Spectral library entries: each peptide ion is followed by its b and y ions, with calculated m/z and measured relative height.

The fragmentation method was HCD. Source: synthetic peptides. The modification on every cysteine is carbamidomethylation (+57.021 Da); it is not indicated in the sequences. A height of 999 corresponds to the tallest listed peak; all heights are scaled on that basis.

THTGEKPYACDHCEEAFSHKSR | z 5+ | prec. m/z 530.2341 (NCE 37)
175.12 = 161 = y1+
239.11 = 999 = b2+
262.15 = 298 = y2+
264.16 = 266 = y4++
307.67 = 157 = y5++
340.16 = 149 = b3+
376.19 = 18 = b7++
381.21 = 127 = y6++
390.25 = 516 = y3+
397.18 = 66 = b4+
416.72 = 113 = y7++
417.52 = 35 = y10+++
463.21 = 112 = y11+++
481.25 = 112 = y8++
526.23 = 120 = b5+
527.30 = 286 = y4+
545.77 = 70 = y9++
554.90 = 91 = y13+++
562.89 = 24 = b14+++
578.58 = 180 = y14+++
605.91 = 38 = b15+++
614.34 = 416 = y5+
625.78 = 186 = y10++
632.93 = 126 = y15+++
654.32 = 48 = b6+
665.28 = 225 = y16+++
694.31 = 253 = y11++
751.83 = 88 = y12++
761.41 = 174 = y6+
831.84 = 118 = y13++
832.44 = 135 = y7+
867.36 = 175 = y14++
948.89 = 109 = y15++
961.48 = 99 = y8+
997.42 = 55 = y16++
1090.53 = 72 = y9+
1250.56 = 101 = y10+

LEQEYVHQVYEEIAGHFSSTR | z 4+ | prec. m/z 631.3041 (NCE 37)
175.12 = 203 = y1+
243.13 = 520 = b2+
276.17 = 49 = y2+
363.20 = 103 = y3+
367.68 = 443 = y6++
371.19 = 59 = b3+
396.19 = 264 = y7++
431.71 = 319 = y8++
450.23 = 523 = y4+
488.25 = 164 = y9++
514.25 = 20 = b8++
552.78 = 102 = y10++
587.62 = 197 = y15+++
597.30 = 860 = y5+
617.30 = 89 = y11++
663.30 = 33 = b5+
698.83 = 173 = y12++
718.01 = 35 = y18+++
734.36 = 293 = y6+
748.36 = 103 = y13++
760.69 = 26 = y19+++
774.35 = 34 = b12++
791.38 = 876 = y7+
812.39 = 62 = y14++
862.42 = 999 = y8+
866.41 = 47 = b14++
880.92 = 176 = y15++
899.43 = 48 = b7+
975.50 = 236 = y9+
1027.48 = 28 = b8+
1104.54 = 169 = y10+
1233.59 = 141 = y11+
1396.65 = 215 = y12+
1495.72 = 117 = y13+
1623.78 = 29 = y14+

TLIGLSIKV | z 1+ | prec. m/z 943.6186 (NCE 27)
246.18 = 429 = y2+
385.24 = 396 = b4+
446.30 = 949 = y4+
498.33 = 526 = b5+
585.36 = 935 = b6+
616.40 = 999 = y6+
698.44 = 317 = b7+
729.49 = 583 = y7+

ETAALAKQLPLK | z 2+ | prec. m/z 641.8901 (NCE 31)
147.11 = 814 = y1+
231.10 = 146 = b2+
260.20 = 133 = y2+
302.13 = 249 = b3+
343.20 = 107 = b7++
357.25 = 727 = y3+
373.17 = 483 = b4+
399.27 = 279 = y7++
455.81 = 153 = y8++
470.33 = 159 = y4+
486.26 = 114 = b5+
491.33 = 251 = y9++
526.84 = 519 = y10++
557.29 = 110 = b6+
577.37 = 179 = y11++
598.39 = 260 = y5+
726.49 = 365 = y6+
797.52 = 999 = y7+
813.45 = 180 = b8+
910.61 = 508 = y8+
926.53 = 246 = b9+
981.65 = 297 = y9+
1052.68 = 214 = y10+

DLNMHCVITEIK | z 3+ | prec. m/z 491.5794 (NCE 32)
147.11 = 445 = y1+
229.12 = 303 = b2+
260.20 = 723 = y2+
343.16 = 47 = b3+
389.24 = 91 = y3+
490.29 = 621 = y4+
492.23 = 34 = b8++
500.27 = 999 = y8++
565.79 = 283 = y9++
603.37 = 397 = y5+
611.26 = 29 = b5+
622.81 = 976 = y10++
679.35 = 80 = y11++
702.44 = 259 = y6+
771.29 = 107 = b6+
862.47 = 604 = y7+
870.36 = 100 = b7+
999.53 = 298 = y8+

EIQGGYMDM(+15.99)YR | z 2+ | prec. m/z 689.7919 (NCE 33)
175.12 = 223 = y1+
243.13 = 172 = b2+
338.18 = 158 = y2+
366.15 = 28 = y5++
371.19 = 118 = b3+
428.21 = 34 = b4+
447.68 = 29 = y6++
485.22 = 279 = y3+
568.73 = 30 = y9++
600.24 = 602 = y4+
648.30 = 15 = b6+
731.29 = 699 = y5+
894.35 = 203 = y6+
951.37 = 338 = y7+
1008.39 = 999 = y8+
1136.45 = 261 = y9+
1249.53 = 37 = y10+